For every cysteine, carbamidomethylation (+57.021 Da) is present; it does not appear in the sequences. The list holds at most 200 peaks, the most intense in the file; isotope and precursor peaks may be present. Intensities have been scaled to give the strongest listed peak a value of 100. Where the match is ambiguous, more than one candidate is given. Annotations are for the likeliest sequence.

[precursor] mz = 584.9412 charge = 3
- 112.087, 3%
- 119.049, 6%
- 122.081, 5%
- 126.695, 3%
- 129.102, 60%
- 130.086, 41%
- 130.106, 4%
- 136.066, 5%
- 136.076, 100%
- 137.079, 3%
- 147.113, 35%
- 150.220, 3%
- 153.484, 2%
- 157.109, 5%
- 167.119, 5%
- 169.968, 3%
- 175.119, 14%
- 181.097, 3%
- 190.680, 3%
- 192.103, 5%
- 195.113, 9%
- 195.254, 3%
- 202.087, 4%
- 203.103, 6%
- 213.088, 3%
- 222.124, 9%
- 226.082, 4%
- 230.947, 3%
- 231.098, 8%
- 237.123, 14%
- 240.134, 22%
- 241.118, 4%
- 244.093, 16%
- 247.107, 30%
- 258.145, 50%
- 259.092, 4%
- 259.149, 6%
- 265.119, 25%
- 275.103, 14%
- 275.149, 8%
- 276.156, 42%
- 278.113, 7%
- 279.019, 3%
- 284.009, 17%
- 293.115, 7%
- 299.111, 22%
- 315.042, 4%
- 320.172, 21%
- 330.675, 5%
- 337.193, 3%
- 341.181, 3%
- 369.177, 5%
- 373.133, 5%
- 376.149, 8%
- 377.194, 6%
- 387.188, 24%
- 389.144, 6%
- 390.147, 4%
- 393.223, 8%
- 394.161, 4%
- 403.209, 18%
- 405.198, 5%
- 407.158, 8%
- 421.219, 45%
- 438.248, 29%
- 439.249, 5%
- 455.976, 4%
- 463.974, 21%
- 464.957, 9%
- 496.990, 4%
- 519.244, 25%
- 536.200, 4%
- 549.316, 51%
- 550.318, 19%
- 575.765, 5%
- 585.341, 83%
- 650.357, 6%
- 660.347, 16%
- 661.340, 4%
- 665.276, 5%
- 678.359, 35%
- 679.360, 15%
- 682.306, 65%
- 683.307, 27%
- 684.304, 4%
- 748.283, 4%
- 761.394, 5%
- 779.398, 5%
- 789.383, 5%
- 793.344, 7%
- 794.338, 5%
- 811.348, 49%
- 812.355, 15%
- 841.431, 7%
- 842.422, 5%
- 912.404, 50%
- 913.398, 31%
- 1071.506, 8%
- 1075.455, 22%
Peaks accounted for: 136.076 (Imm-Y); 682.306 (y5); 129.102 (y1-H2O); 549.316 (b4); 258.145 (y2-H2O); 912.404 (y7); 811.348 (y6); 421.219 (b3); 276.156 (y2); 130.086 (y1-NH3); 678.359 (b5); 147.113 (y1); 247.107 (int YT-H2O); 683.307 (y5 M+1); 265.119 (int YT); 519.244 (y4); 387.188 (y3-H2O); 1075.455 (y8); 320.172 (b2); 550.318 (b4 M+1); 403.209 (b3-H2O); 244.093 (int NE); 660.347 (b5-H2O); 812.355 (y6 M+1); 679.360 (b5 M+1); 237.123 (int YT-CO); 275.103 (int EY-H2O); 407.158 (int EYN); 231.098 (int TE); 393.223 (a3); 1071.506 (b8); 376.149 (int EYT-H2O); 793.344 (y6-H2O); 293.115 (int EY); 278.113 (int YN); 203.103 (y3++); 259.149 (y2-H2O M+1); 389.144 (int EYN-H2O); 665.276 (y5-NH3); 330.675 (b5-H2O++); 405.198 (y3); 536.200 (int EYNE); 226.082 (int NE-H2O); 259.092 (int EE); 130.106 (y1-H2O M+1); 684.304 (y5 M+2); 394.161 (int EYT); 213.088 (int TE-H2O); 137.079 (Imm-Y M+1); 112.087 (Imm-R-NH3)
Call: RYTKEYTEYNEEK
ID confidence: 99%
Modified residues: none
Elemental formula: C77H113N19O28
Mass error: +0.9 ppm
Bonds covered: 11 of 12
From protein: STAM-binding protein (STAMBP, O95630)
Taxon: Homo sapiens
Precursor neutral mass: 1751.802 Da

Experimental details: Origin (species): Homo sapiens. Proteolytic enzyme: trypsin. Precursor fragmentation: HCD.